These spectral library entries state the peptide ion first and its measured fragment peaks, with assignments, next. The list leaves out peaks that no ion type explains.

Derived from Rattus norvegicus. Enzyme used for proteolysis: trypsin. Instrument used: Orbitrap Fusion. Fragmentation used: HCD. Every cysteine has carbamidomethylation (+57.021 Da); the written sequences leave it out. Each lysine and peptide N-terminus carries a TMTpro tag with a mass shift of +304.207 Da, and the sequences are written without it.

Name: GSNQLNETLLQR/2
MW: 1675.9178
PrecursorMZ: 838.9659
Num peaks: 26
158.092 11 y1-NH3
175.119 100 y1
286.151 22 y2-NH3
303.177 20 y2
305.214 17 tag ion
362.236 21 b1
399.235 14 y3-NH3
416.262 19 y3
449.268 16 b2
529.345 17 y4
563.311 19 b3
630.393 51 y5
663.374 10 a4
691.369 53 b4
759.435 17 y6
804.453 32 b5
830.454 22 precursor-NH3²⁺
873.478 23 y7
918.495 18 b6
986.561 18 y8
1047.538 13 b7
1114.621 12 y9
1130.575 9 b8-H2O
1148.586 12 b8
1261.671 10 b9
1315.695 13 y11
Chance of being right: 99%

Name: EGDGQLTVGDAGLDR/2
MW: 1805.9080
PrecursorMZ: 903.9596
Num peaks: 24
158.092 6 y1-NH3
175.119 37 y1
273.119 7 y2-NH3
290.146 3 y2
305.214 16 tag ion
357.177 5 int(DAGL)
406.261 5 a1
434.257 18 b1
460.251 6 y4
491.278 6 b2
531.288 100 y5
606.305 22 b3
646.315 5 y6
703.336 10 y7
791.385 15 b5
802.403 5 y8
894.957 6 precursor-H2O²⁺
987.503 3 b7-H2O
1005.515 4 b7
1016.534 4 y10
1104.586 4 b8
1201.615 41 y12
1276.634 8 b10
1373.662 10 y14
Chance of being right: 99%

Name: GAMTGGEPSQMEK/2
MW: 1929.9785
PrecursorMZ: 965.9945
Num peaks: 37
295.140 7 int(PSQ-H2O)
305.214 40 tag ion
313.150 12 int(PSQ)
334.241 5 a1
362.236 31 b1
405.278 18 a2
433.273 53 b2
444.191 4 int(PSQM)
451.320 67 y1
476.181 5 int(SQME)
536.318 13 a3
562.351 4 y2-H2O
564.313 48 b3
573.233 6 int(PSQME)
580.362 34 y2
665.361 31 b4
711.402 34 y3
722.382 17 b5
779.404 18 b6
822.435 9 y4-NH3
839.461 8 y4
880.451 29 a7
908.446 98 b7
926.493 5 y5
956.989 7 precursor-H2O²⁺
1005.540 4 y6-H2O
1023.545 100 y6
1092.532 9 b9
1134.574 6 y7-H2O
1152.586 6 y7
1209.609 5 y8
1220.587 14 b10
1266.631 17 y9
1351.630 7 b11
1367.677 10 y10
1480.668 10 b12
1498.711 5 y11
Chance of being right: 99%

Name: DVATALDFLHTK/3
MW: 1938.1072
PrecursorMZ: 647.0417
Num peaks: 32
120.081 39 imm F
223.155 5 int(LH-CO)
239.114 10 int(HT)
251.150 9 int(LH)
300.155 10 int(ALD)
305.214 16 tag ion
336.211 37 y3-H2O²⁺
345.217 27 y3²⁺
392.754 5 y4-H2O²⁺
398.218 5 int(FLH)
401.203 7 int(TALD)
420.241 27 b1
451.320 60 y1
491.314 4 a2
519.309 23 b2
534.357 6 y2-H2O
552.367 100 y2
562.352 10 a3
590.347 40 b3
671.416 15 y3-H2O
673.383 25 b4-H2O
689.426 50 y3
691.394 32 b4
744.421 12 b5-H2O
762.431 44 b5
802.510 9 y4
875.515 12 b6
990.542 66 b7
1064.604 5 y6
1109.614 5 a8
1137.610 23 b8
1250.694 10 b9
Chance of being right: 99%

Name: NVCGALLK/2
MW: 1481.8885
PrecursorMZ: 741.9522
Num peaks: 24
289.096 6 int(CGA)
305.214 37 tag ion
391.262 10 a1
402.180 9 int(CGAL)
419.257 76 b1
451.319 100 y1
490.330 24 a2
518.325 38 b2
564.403 46 y2
650.361 9 a3
677.487 29 y3
678.355 24 b3
733.436 7 precursor-NH3²⁺
735.377 24 b4
748.524 10 y4
778.418 17 a5
805.545 24 y5
806.413 63 b5
891.502 12 a6
919.497 54 b6
965.575 31 y6
1004.587 5 a7
1032.581 31 b7
1064.644 11 y7
Chance of being right: 99%

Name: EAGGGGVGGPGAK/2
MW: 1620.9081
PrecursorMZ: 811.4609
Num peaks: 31
305.214 41 tag ion
406.262 22 a1
434.257 100 b1
451.320 96 y1
477.299 5 a2
505.294 28 b2
522.356 18 y2
562.315 16 b3
579.378 7 y3
619.338 10 b4
676.359 20 b5
676.431 83 y4
705.386 5 a6
733.379 50 b6
733.452 35 y5
790.474 76 y6
802.455 8 precursor-H2O²⁺
804.453 29 a7
832.448 45 b7
889.469 24 b8
889.542 14 y7
918.496 5 a9
946.491 48 b9
946.570 6 y8
1003.584 12 y9
1060.607 11 y10
1100.562 12 b11
1117.626 20 y11
1143.607 7 a12
1171.602 20 b12
1188.664 20 y12
Chance of being right: 99%